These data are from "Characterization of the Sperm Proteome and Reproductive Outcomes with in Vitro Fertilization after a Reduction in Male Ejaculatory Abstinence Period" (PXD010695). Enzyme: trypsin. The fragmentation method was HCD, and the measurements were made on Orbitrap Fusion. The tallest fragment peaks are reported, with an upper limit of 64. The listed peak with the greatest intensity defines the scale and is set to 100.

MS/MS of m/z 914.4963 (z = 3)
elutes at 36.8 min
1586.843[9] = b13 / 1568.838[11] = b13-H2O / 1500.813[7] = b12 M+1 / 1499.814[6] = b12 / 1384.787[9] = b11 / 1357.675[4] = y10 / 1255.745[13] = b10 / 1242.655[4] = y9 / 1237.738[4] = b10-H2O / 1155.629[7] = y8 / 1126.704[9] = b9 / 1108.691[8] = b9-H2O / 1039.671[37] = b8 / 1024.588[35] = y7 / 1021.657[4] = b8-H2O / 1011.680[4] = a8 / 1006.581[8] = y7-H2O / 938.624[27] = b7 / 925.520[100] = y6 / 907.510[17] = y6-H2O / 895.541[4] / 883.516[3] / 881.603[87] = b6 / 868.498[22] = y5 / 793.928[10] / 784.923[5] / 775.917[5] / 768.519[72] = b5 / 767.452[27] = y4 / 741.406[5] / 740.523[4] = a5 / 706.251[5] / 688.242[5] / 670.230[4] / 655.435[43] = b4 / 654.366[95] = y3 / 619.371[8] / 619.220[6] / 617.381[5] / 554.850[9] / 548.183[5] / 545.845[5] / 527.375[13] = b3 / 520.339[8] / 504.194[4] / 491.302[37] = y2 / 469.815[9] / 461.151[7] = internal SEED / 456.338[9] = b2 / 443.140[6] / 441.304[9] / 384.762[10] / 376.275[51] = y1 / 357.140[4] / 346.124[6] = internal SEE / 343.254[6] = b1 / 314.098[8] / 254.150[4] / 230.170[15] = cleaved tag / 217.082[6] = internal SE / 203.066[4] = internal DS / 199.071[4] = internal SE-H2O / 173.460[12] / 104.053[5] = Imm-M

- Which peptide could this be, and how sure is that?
  [TMT6plex]-LLAQLLGTSEEDSMVGTLYDK[TMT6plex] [high, 99%]

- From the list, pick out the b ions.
  b1, b2, b3, b4, b5, b6, b7, b8, b9, b10, b11, b12 and b13.

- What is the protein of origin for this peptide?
  MYG1 exonuclease (MYG1, Q9HB07), residues 143 to 163.

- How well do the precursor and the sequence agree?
  Theoretical m/z 914.4943; mass error +2.2 ppm.

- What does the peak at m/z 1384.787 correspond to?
  Ion b11 is the peak at m/z 1384.787: the first 11 residues (LLAQLLGTSEE), charge 1+.